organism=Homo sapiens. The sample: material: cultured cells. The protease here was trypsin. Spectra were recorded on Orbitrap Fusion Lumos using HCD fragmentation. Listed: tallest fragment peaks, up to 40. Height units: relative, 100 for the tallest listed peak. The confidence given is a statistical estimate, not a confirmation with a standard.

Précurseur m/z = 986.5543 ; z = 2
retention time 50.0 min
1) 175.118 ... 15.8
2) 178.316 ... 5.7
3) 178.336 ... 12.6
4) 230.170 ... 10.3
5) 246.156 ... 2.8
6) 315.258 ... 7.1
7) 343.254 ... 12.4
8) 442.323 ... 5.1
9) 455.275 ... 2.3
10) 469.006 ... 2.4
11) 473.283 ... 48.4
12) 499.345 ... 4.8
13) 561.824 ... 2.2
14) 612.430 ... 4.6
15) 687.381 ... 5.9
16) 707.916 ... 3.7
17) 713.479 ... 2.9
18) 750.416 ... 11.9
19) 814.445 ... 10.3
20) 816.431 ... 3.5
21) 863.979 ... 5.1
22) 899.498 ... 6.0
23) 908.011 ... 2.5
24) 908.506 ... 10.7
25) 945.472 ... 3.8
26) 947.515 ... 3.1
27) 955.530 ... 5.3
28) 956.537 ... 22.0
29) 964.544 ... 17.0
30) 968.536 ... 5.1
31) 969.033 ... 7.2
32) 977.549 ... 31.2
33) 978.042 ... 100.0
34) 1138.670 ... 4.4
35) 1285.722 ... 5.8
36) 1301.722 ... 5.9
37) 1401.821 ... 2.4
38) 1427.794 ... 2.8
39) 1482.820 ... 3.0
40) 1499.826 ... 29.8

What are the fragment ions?
175.118 is y1 +R, 246.156 is y2 +A, 473.283 is y4 +QV, 687.381 is y6 +VD, 816.431 is y7 +E, 945.472 is y8 +E, 343.254 is b1 +[+229.1629]-L, 442.323 is b2 +V, 499.345 is b3 +G, 612.430 is b4 +L, 713.479 is b5 +T, 1285.722 is b10, 1499.826 is b12 +VD, 750.416 is b12 2+, 814.445 is b13 2+ +Q, 863.979 is b14 2+ +V, 899.498 is b15 2+ +A, 455.275 is y4-H2O, 1138.670 is b9-H2O, 315.258 is a1, 977.549 is precursor-H2O 2+, 978.042 is precursor-NH3 2+, 230.170 is tag ion

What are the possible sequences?
[+229.1629]-LVGLTGTREEVDQVAR
Reliability: 0.99

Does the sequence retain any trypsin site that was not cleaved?
Missed cleavage count: 1; located after R8.

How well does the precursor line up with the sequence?
We calculate m/z 986.5549, so the error is -0.6 ppm.